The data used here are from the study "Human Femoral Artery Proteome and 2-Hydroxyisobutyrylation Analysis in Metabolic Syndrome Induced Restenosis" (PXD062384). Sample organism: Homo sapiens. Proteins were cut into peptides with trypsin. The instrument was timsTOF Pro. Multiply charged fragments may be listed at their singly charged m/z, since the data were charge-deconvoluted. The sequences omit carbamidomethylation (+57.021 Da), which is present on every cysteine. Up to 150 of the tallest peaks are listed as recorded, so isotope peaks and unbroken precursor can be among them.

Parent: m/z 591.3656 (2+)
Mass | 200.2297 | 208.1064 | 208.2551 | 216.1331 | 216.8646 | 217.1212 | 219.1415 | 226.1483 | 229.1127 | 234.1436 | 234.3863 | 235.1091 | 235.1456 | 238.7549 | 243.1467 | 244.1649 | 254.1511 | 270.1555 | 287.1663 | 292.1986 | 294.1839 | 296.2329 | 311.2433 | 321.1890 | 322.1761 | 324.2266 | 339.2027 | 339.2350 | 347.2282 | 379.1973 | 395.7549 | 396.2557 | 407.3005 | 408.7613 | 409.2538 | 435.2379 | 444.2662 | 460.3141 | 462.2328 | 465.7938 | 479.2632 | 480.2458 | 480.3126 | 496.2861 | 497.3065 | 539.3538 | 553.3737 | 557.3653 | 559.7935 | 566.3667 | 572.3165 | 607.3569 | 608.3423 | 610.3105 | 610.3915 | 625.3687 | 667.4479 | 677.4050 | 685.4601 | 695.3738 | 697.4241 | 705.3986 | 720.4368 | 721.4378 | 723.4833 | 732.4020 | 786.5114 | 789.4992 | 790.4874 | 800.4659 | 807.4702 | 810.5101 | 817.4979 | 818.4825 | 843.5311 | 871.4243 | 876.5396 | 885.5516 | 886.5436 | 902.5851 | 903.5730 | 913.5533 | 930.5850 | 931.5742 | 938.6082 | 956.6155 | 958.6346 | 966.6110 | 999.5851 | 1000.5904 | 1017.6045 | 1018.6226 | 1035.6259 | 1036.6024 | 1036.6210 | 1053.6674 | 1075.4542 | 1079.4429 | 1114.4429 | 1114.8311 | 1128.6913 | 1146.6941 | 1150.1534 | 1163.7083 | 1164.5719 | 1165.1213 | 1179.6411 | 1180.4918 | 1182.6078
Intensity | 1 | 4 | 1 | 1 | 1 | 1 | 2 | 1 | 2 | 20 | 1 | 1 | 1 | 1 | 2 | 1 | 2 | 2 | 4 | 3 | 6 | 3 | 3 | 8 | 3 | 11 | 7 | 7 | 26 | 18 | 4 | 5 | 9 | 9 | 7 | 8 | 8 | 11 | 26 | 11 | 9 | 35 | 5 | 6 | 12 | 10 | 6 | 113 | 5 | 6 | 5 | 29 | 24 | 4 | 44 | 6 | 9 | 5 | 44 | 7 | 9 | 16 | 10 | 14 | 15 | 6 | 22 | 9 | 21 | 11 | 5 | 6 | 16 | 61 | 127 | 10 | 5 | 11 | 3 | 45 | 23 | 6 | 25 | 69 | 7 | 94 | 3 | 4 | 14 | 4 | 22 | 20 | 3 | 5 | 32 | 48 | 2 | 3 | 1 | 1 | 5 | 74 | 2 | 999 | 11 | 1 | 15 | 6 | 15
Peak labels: y2 = 234.1436 | y3 = 347.2282 | y4 = 460.3141 | y5 = 557.3653 | y6 = 685.4601 | y7 = 786.5114 | y8 = 843.5311 | y9 = 956.6155 | y10 = 1053.6674 | b3 = 339.2027 | b6 = 625.3687 | b10 = 1035.6259 | y2-H2O = 216.1331 | y2-NH3 = 217.1212 | y5-H2O = 539.3538 | y6-H2O = 667.4479 | y9-H2O = 938.6082 | b2-H2O = 208.1064 | b3-H2O = 321.1890 | b3-NH3 = 322.1761 | b4-NH3 = 379.1973 | b5-H2O = 479.2632 | b5-NH3 = 480.2458 | b6-H2O = 607.3569 | b6-NH3 = 608.3423 | b7-NH3 = 705.3986 | b8-H2O = 817.4979 | b8-NH3 = 818.4825 | b8-H2O++ = 409.2538 | b9-H2O = 930.5850 | b9-H2O++ = 465.7938 | b10-H2O = 1017.6045 | internal PLI = 324.2266 | internal PIGTK = 497.3065 | y2 isotope = 235.1456
Candidate: QPIGTKPLISK [0.99]
Mods: none
Formula: C54H96N14O15
Calculated monoisotopic mass: 1180.7180 Da
Matched intensity: 34%
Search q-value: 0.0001